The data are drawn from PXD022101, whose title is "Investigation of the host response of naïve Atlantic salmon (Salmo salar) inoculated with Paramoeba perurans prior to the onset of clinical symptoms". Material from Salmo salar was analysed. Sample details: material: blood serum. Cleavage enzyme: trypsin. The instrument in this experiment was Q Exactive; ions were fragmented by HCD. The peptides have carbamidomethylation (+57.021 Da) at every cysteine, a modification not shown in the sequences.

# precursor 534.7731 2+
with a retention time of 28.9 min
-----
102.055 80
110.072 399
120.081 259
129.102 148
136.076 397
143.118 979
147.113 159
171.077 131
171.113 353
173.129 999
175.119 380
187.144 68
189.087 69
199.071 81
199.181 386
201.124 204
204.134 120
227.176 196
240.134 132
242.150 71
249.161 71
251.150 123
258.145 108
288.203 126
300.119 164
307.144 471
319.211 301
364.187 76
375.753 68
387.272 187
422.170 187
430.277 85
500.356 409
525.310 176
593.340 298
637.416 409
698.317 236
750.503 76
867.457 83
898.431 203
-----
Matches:
#1 AVSLYLDCK (very strong, 99%)
Formula: C47H77N11O15S; Calculated monoisotopic mass: 1067.5321 Da; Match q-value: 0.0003; Protein match: Collagen alpha-1(XXII) chain isoform X1 (LOC106570233, A0A1S3M3L4); Organism: Salmo salar; Measured neutral mass: 1067.532 Da; Residues the ladder does not order: A1-V2, Y5-L6
Annotation: [(129.102, "y1-H2O"), (136.076, "immonium Y"), (143.118, "a2"), (147.113, "y1"), (171.113, "b2"), (240.134, "b3-H2O"), (258.145, "b3"), (307.144, "y2"), (364.187, "internal-SLY"), (422.170, "y3"), (698.317, "y5"), (898.431, "y7")]